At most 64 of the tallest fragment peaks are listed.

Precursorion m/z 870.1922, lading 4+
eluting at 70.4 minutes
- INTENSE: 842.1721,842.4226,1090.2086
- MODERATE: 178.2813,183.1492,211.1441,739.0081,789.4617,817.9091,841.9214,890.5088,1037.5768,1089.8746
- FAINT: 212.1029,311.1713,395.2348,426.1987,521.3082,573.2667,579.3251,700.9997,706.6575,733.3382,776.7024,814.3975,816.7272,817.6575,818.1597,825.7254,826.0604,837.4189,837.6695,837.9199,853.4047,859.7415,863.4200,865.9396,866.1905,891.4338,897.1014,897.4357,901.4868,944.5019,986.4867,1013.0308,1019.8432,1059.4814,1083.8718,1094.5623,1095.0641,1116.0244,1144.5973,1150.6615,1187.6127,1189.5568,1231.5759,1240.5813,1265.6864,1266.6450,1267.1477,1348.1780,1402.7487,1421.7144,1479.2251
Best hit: LPPNVDFYSASVYHSLGIDHDLFTPIFAVSR [high, 99%]
Modified residues: none | Calculated monoisotopic mass: 3476.7405 Da | Precursor error: -0.2 ppm | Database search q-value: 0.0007
Fragment ions: 183.1492 -> a2; 211.1441 -> b2; 311.1713 -> internal PNV; 395.2348 -> y7++; 426.1987 -> internal PNVD; 521.3082 -> b5; 573.2667 -> internal PNVDF; 579.3251 -> y5; 776.7024 -> b21+++; 789.4617 -> y7; 814.3975 -> b22+++; 817.6575 -> y29++++; 817.9091 -> y29++++ 13C; 818.1597 -> y29++++ 13C2; 841.9214 -> y30++++; 842.1721 -> y30++++ 13C; 842.4226 -> y30++++ 13C2; 863.4200 -> b23+++; 865.9396 -> precursor-NH3++++; 866.1905 -> precursor-NH3++++ 13C; 890.5088 -> y8; 897.1014 -> b24+++; 897.4357 -> b24+++ 13C; 944.5019 -> y17++; 986.4867 -> y26+++; 1013.0308 -> y18++; 1037.5768 -> y9; 1089.8746 -> y29+++; 1090.2086 -> y29+++ 13C; 1094.5623 -> y19++; 1095.0641 -> y19++ 13C; 1150.6615 -> y10; 1187.6127 -> y21++; 1265.6864 -> y11; 1266.6450 -> y23++; 1267.1477 -> y23++ 13C; 1348.1780 -> y24++; 1402.7487 -> y12; 1421.7144 -> y25++; 1479.2251 -> y26++

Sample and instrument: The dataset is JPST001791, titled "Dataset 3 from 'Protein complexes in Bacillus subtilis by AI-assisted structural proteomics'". The sample originates from Bacillus subtilis subsp. subtilis str. 168. Protein digestion was performed with trypsin. Measured on Orbitrap Fusion Lumos.